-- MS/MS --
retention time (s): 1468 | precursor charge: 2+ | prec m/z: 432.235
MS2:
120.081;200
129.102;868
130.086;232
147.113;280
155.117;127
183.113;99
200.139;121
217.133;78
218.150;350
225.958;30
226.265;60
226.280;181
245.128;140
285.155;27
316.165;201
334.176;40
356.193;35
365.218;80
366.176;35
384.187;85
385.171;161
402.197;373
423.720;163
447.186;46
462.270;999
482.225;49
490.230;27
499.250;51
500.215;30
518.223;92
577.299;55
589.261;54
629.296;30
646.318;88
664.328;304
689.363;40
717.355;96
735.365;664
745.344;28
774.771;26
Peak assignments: 147.113: y1+ +K, 218.150: y2+ +A, 365.218: y3+ +F, 462.270: y4+ +P, 577.299: y5+ +D, 664.328: y6+ +S, 735.365: y7+ +A, 200.139: b2+ +KA, 402.197: b4+ +SD, 499.250: b5+ +P, 646.318: b6+ +F, 717.355: b7+ +A, 129.102: y1-H2O+, 130.086: y1-NH3+, 183.113: b2-NH3+, 384.187: b4-H2O+, 385.171: b4-NH3+, 482.225: b5-NH3+, 629.296: b6-NH3+, 689.363: a7+, 423.720: precursor-NH3++, 217.133: PF-CO internal, 245.128: PF internal, 316.165: PFA internal, 447.186: SDPF internal, 120.081: immonium F
Match: KASDPFAK - secure
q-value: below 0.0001
Source protein: Small ribosomal subunit protein eS1 (CHLREDRAFT_168484, A8HS48)
Residues: 19-26
Protein's organism: Chlamydomonas reinhardtii
Measured neutral mass: 862.455 Da
Residues whose order the peaks leave open: none

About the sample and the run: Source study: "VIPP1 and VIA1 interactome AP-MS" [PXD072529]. Organisms in this study: Synechocystis sp. PCC 6803 and Chlamydomonas reinhardtii. Sample conditions: extract: co-immunoprecipitation eluate, in-gel trypsin digest. Proteins were cut into peptides with trypsin. Precursor fragmentation: HCD.